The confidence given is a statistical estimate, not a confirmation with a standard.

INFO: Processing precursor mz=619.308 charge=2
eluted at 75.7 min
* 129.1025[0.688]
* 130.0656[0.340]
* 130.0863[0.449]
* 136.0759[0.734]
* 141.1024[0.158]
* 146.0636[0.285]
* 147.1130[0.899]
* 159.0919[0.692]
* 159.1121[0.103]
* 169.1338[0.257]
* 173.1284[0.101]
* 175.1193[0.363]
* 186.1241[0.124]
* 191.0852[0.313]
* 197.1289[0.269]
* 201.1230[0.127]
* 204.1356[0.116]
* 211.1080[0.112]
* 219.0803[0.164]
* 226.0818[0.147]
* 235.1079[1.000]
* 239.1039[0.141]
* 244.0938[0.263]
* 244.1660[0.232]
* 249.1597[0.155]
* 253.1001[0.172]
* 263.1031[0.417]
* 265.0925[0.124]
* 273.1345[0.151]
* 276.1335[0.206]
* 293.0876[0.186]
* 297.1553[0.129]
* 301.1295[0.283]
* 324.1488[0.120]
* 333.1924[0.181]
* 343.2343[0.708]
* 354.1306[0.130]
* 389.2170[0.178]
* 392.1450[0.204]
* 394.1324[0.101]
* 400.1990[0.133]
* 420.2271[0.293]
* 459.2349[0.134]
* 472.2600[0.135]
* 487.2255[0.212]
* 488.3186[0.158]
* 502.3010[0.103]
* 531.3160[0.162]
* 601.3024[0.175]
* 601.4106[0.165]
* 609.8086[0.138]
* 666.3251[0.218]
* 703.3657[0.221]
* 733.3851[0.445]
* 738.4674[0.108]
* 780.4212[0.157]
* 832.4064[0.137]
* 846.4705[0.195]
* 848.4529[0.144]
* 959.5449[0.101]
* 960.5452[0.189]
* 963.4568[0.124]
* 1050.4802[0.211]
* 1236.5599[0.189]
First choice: DFELGSSLGQGK (confidence 0.99)
Modifications: none | Matched intensity: 32% | Backbone bonds with an ion: 7 of 11 | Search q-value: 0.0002 | Source protein: Aurora kinase (Aurora-B, L8B3S6) | Organism: Bombyx mori | Observed mass: 1236.601 Da
Fragment annotation: 129.1025: y1-H2O | 130.0863: y1-NH3 | 147.1130: y1 | 186.1241: y2-H2O | 204.1356: y2 | 235.1079: a2 | 263.1031: b2 | 389.2170: y4 | 392.1450: b3 | 487.2255: b4-H2O | 502.3010: y5 | 733.3851: y8 | 846.4705: y9

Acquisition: The sample was prepared from Bombyx mori. Sample details: material: whole animal; time: egg, freshly laid (white); stage: egg. The protease used was trypsin. Setup: Orbitrap Exploris 480, HCD.